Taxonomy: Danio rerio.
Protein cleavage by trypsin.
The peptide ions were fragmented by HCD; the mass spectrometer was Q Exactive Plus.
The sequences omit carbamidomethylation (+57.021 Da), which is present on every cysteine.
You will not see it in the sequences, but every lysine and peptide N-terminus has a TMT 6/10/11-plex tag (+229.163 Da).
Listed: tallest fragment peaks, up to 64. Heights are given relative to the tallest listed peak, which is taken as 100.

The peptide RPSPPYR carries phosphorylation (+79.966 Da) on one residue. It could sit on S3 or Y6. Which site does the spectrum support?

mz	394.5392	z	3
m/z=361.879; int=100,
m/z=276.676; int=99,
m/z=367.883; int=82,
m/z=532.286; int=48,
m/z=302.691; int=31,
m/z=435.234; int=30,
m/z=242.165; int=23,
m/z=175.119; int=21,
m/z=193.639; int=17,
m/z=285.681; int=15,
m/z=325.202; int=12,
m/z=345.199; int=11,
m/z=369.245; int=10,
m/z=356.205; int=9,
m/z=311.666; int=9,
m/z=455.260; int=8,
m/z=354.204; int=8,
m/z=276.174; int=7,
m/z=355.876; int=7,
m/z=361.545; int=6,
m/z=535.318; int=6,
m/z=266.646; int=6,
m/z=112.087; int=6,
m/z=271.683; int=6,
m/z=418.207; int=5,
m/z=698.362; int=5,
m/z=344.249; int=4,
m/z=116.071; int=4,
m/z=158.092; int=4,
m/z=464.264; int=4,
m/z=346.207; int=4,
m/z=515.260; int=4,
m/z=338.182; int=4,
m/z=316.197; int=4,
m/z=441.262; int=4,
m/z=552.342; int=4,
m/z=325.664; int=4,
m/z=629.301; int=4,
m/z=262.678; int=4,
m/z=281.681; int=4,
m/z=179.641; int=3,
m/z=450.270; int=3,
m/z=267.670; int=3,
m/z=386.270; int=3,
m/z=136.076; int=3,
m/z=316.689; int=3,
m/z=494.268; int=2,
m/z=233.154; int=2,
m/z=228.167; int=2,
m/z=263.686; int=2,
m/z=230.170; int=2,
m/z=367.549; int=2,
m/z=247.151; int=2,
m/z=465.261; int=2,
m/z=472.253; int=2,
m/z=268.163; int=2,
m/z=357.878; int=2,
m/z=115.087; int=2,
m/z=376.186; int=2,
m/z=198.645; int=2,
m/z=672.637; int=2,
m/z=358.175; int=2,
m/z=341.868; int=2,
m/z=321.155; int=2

It is S3, and not Y6, that fits y4++ at 266.646, y3 at 435.234 and y4 at 532.286. The location is S3: RPS[+79.9663]PPYR.

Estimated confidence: firm, 99%
Assignments:
175.119 y1
338.182 y2
435.234 y3
532.286 y4
266.646 y4++
386.270 b1
193.639 b1++
242.165 b2++
325.664 b3++
158.092 y1-NH3
321.155 y2-NH3
418.207 y3-NH3
515.260 y4-NH3
698.362 y6-H3PO4
552.342 b3-H3PO4
276.676 b3-H3PO4++
325.202 b4-H3PO4++
455.260 b6-H3PO4++
361.879 precursor-H3PO4+++
358.175 int PPY
112.087 Imm-R-NH3
136.076 Imm-Y
230.170 whole tag